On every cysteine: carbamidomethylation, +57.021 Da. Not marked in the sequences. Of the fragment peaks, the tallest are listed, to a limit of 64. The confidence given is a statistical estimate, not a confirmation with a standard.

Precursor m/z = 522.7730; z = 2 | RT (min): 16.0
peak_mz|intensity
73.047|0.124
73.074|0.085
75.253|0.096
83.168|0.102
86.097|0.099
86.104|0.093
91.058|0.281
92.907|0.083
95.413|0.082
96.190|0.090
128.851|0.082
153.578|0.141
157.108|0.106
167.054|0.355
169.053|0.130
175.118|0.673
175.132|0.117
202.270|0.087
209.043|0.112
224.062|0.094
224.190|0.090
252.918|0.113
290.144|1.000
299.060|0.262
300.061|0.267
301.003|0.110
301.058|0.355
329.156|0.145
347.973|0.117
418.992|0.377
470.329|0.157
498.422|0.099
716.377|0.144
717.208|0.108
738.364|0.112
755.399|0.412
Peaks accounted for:
y1+ +R	175.118
y2+ +D	290.144
b3+ +RGD	329.156
b7+	755.399
y1-H2O+	157.108
b7-NH3+	738.364
imm(L/I)	86.097
Best hit: RGDVLVDDR (fairly confident)
Chemical formula: C42H73N15O16
Bonds covered: 3 of 8
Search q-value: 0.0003
Organism: Nitrospira moscoviensis
Precursor neutral mass: 1043.531 Da
Order not shown by the fragments: R1-D3, V4-D7

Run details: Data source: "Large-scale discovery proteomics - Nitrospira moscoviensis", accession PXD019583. The sample material stems from Nitrospira moscoviensis. Conditions of this sample: run type: fraction series; strain: M-1; genome: NZ_CP011801.1; material: cells; medium: NOB mineral salts medium with nitrite; setting: membrane bioreactor, steady state; extract: soluble protein fraction, high pH reversed-phase fractionated; fraction: high pH fraction 8. The protease used was trypsin. The spectra were recorded on Q Exactive.